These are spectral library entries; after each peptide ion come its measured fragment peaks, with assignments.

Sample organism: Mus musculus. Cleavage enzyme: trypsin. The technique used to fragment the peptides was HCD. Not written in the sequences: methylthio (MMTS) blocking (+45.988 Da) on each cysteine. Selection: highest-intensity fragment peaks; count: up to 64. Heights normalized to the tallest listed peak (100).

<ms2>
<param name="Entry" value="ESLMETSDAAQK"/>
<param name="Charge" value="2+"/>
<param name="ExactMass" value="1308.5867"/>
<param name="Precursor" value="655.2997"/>
<mzs>101.07 102.06 104.05 110.07 129.10 130.09 136.08 147.11 169.13 171.08 175.12 181.06 189.09 199.07 201.12 207.43 207.44 217.08 217.14 226.12 229.12 233.09 245.13 257.16 258.14 261.09 266.15 275.17 284.16 294.14 296.11 303.30 312.15 330.17 346.21 367.20 411.14 417.25 430.24 443.20 461.21 478.23 481.72 486.18 505.27 532.27 590.33 591.29 593.25 619.30 720.35 724.29 787.40 813.37 823.37 824.37 831.38 835.33 849.39 852.35 967.37 980.43 1081.42 1093.52</mzs>
<intensities>6 5 19 9 12 9 6 13 9 9 8 6 18 35 51 8 30 28 16 6 11 5 9 5 12 20 10 15 6 12 7 12 56 25 20 22 6 18 6 9 3 6 7 3 6 9 3 3 13 28 91 18 6 5 6 6 25 5 100 12 9 74 18 11</intensities>
<assignment>"immonium Q" "a1" "immonium M" "" "y1-H2O" "y1-NH3" "" "y1" "" "" "" "" "a2" "b2-H2O" "internal-SL" "" "" "b2" "internal-LM-CO" "" "" "internal-ME-CO" "internal-LM" "y2-H2O" "y2-NH3" "internal-ME" "" "y2" "" "" "" "" "b3-H2O" "b3" "y3" "" "" "y4" "" "b4-H2O" "b4" "" "y9-H2O++" "" "" "y5" "" "" "" "y6" "y7" "" "" "" "" "" "y8-H2O" "" "y8" "" "" "y9" "" "y10"</assignment>
</ms2>
How sure: confident, 99%

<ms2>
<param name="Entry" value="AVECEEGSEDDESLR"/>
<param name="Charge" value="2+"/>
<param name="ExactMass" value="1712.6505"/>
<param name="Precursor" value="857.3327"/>
<mzs>126.27 143.12 157.16 171.11 175.12 201.09 201.12 203.05 207.10 229.12 233.04 241.08 251.05 255.13 259.09 261.04 279.05 288.20 298.10 300.16 303.29 303.31 310.10 342.07 350.08 362.08 369.18 375.24 378.11 384.17 390.08 408.09 421.16 449.15 461.12 479.13 504.28 519.12 537.13 550.20 560.18 576.14 578.20 608.17 619.31 707.23 734.33 845.36 848.32 863.37 932.39 950.41 989.42 1007.43 1118.46 1136.47 1136.58 1161.62 1247.50 1265.51 1396.50 1414.51 1525.54 1543.55</mzs>
<intensities>1 49 1 44 10 3 1 1 21 3 4 5 7 1 7 6 12 4 2 20 4 4 3 1 1 1 1 11 2 1 9 13 2 5 2 4 12 1 2 3 1 1 5 4 13 1 19 3 1 21 1 30 7 100 12 58 1 1 6 28 4 56 10 25</intensities>
<assignment>"" "a2" "" "b2" "y1" "" "internal-SL" "" "" "internal-VE" "" "internal-EE-H2O" "internal-EC-CO" "" "internal-EE" "internal-EC-H2O" "internal-EC" "y2" "" "b3" "" "" "" "" "" "" "" "y3" "" "" "internal-ECE-H2O" "internal-ECE" "a4" "b4" "" "" "y4" "" "internal-ECEE" "a5" "b5-H2O" "" "b5" "" "y5" "b6" "y6" "y7-H2O" "parent-H2O++" "y7" "y8-H2O" "y8" "y9-H2O" "y9" "y10-H2O" "y10" "" "" "y11-H2O" "y11" "y12-H2O" "y12" "y13-H2O" "y13"</assignment>
</ms2>
How sure: confident, 99%